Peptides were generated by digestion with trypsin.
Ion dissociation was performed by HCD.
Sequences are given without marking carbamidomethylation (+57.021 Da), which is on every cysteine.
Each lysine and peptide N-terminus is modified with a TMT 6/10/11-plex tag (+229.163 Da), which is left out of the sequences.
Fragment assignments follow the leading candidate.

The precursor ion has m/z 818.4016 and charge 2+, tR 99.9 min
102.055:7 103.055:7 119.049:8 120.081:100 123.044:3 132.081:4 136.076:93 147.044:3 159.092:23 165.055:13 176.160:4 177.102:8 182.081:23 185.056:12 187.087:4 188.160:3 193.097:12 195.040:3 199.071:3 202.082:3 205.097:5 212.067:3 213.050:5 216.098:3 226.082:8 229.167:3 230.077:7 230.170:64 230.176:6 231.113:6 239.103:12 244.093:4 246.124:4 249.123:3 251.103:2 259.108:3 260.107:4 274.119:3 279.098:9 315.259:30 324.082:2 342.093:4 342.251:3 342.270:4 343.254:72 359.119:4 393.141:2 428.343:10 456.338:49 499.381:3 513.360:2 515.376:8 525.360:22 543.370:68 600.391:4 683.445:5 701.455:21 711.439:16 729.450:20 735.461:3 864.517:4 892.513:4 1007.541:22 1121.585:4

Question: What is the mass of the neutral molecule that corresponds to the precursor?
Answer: Taking the proton mass 1.00728 off the m/z and then multiplying by 2 gives 1634.789 Da.

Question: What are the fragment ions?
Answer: 182.08 y1, 239.10 y2, 343.25 b1, 456.34 b2, 543.37 b3, 729.45 b4, 892.51 b5, 1007.54 b6, 1121.59 b7, 525.36 b3-18, 711.44 b4-18, 315.26 a1, 428.34 a2, 515.38 a3, 701.46 a4, 864.52 a5, 177.10 int FG-28, 202.08 int DN-28, 205.10 int FG, 216.10 int NE-28, 226.08 int NE-18, 230.08 int DN, 244.09 int NE, 246.12 int SW-28, 251.10 int YD-28, 274.12 int SW, 279.10 int YD, 359.12 int DNE, 393.14 int YDN, 102.06 imm(E), 120.08 imm(F), 136.08 imm(Y), 159.09 imm(W), 230.17 cleaved tag

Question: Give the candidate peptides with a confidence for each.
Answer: LISWYDNEFGY (prob. 0.99)

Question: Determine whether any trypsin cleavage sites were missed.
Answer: No, none.

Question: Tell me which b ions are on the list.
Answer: b1, b2, b3, b4, b5, b6 and b7.

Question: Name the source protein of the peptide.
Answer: Glyceraldehyde-3-phosphate dehydrogenase 2 (Gapdh2, P07487), residues 307 to 317 (shared; other genes: 1).

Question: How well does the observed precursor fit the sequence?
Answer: The mass error is +4.1 ppm, as the calculated m/z is 818.3983.